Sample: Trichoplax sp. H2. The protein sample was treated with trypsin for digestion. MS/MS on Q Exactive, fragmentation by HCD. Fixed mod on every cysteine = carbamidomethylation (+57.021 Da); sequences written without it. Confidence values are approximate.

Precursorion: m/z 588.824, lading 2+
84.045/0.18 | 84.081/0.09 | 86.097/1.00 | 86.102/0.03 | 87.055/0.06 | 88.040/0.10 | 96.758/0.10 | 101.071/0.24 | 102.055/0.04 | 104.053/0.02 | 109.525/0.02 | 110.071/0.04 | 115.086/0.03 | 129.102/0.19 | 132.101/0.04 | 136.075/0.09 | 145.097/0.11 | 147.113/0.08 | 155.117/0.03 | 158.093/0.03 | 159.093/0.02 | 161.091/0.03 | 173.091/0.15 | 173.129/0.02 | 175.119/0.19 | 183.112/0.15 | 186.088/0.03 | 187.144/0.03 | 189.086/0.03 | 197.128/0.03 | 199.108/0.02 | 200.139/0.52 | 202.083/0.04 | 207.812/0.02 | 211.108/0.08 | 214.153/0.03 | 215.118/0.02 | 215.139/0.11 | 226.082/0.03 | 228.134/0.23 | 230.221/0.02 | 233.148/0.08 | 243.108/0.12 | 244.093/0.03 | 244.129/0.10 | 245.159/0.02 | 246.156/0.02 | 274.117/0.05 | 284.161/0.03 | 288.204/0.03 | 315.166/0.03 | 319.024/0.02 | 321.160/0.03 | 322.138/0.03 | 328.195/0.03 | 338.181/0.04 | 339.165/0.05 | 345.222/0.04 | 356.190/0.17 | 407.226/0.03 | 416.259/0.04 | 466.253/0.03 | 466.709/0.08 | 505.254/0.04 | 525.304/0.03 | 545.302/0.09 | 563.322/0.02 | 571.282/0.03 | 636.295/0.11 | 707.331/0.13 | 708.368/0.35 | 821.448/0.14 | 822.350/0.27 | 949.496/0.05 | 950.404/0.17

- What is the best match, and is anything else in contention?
  INQLYEQIR
Posterior probability: 99%

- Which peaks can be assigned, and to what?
  Imm-L/I 86.097; a2+ 200.139; y5+ 708.368; Imm-Q 101.071; b2+ 228.134; y1+ 175.119; Imm-E-H2O 84.045; b3+ 356.190; y6+ 821.448; NQ internal 243.108; Imm-Y 136.075; y4+ 545.302; b2-NH3+ 211.108; Imm-N 87.055; y7+ 949.496; b3-NH3+ 339.165; y3+ 416.259; b3-H2O+ 338.181; Imm-E 102.055; y2+ 288.204; a3+ 328.195; y1-NH3+ 158.093; y7-H2O++ 466.253
Likely also present: NLQDAMCVAR/2 at m/z 589.28, with y2+ 246.156; y3+ 345.222; y4+ 505.254; y5+ 636.295; y6+ 707.331